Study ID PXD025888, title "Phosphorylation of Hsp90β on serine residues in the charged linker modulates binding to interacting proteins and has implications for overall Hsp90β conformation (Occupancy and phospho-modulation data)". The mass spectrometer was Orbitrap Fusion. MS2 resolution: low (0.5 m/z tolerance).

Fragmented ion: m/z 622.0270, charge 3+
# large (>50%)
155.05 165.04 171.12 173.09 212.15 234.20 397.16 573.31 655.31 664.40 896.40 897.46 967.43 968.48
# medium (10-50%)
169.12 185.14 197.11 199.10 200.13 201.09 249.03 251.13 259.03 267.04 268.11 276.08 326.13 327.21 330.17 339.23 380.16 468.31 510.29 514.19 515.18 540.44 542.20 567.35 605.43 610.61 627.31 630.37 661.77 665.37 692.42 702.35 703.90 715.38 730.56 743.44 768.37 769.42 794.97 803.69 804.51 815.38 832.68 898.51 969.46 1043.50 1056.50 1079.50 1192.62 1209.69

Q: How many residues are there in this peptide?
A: Number of residues: 16.

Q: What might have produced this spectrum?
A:
  FQEHIIQAPK[+8.0142]PVEAIK[+8.0142]: very strong, 99%

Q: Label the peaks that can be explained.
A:
664.40 → y6
155.05 → y1
897.46 → y8
968.48 → y9
573.31 → y15 3+
655.31 → b5
967.43 → b8
896.40 → b7
542.20 → b4
276.08 → b2
768.37 → b6
339.23 → y3
567.35 → y5
969.46 → y9 iso1
730.56 → y13 2+
665.37 → y6 iso1
898.51 → y8 iso1
661.77 → y12 2+
1209.69 → y11
605.43 → y11 2+
251.13 → y2-NH3
468.31 → y4
794.97 → y14 2+
259.03 → b2-NH3
769.42 → b6 iso1
514.19 → a4

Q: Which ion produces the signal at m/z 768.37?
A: Ion b6 is the peak at m/z 768.37: the first 6 residues (FQEHII), charge 1+.

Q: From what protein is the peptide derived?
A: Cysteine and histidine-rich domain-containing protein 1 (CHORDC1, Q9UHD1), residues 92 to 107.

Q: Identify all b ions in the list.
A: b2, b4, b5, b6, b7 and b8.

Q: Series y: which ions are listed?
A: y1, y3, y4, y5, y6, y8, y9, y11, y12, y13, y14 and y15.